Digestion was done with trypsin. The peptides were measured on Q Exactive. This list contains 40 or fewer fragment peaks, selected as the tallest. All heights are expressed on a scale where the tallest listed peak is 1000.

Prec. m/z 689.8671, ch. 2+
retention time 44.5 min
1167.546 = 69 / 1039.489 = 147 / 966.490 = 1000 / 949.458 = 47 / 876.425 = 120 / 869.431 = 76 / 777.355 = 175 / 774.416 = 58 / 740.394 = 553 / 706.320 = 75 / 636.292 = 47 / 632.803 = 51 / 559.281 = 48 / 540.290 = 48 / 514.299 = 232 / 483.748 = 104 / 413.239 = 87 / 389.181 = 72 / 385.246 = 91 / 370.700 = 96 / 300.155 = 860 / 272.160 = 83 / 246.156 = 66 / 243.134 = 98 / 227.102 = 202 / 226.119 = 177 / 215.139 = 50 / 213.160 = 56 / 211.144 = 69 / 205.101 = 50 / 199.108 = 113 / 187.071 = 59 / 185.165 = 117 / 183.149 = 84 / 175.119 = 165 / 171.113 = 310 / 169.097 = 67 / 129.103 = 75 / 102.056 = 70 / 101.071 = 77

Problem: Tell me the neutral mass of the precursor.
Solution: The expression (m/z − 1.00728) × 2 evaluates to 1377.720 Da.

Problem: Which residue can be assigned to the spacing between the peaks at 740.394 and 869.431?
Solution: The two peaks differ by 129.037; this matches glutamate (E), residue mass 129.043.

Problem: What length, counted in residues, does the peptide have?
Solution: Peptide length = 12 residues.

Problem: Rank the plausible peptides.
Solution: IGELPEPEPLER
Confidence in the match: very high

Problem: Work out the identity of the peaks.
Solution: 966.490 (y_8) | 300.155 (b_3) | 740.394 (y_6) | 171.113 (b_2) | 514.299 (y_4) | 227.102 (internal-PE) | 175.119 (y_1) | 199.108 (internal-PE-CO) | 483.748 (y_8++) | 243.134 (internal-EL) | 370.700 (y_6++) | 385.246 (a_4) | 413.239 (b_4) | 183.149 (internal-LP-CO) | 272.160 (a_3) | 869.431 (y_7) | 102.056 (E immonium) | 211.144 (internal-LP) | 187.071 (internal-GE) | 215.139 (internal-EL-CO) | 540.290 (y_9++) | 949.458 (y_8-NH3)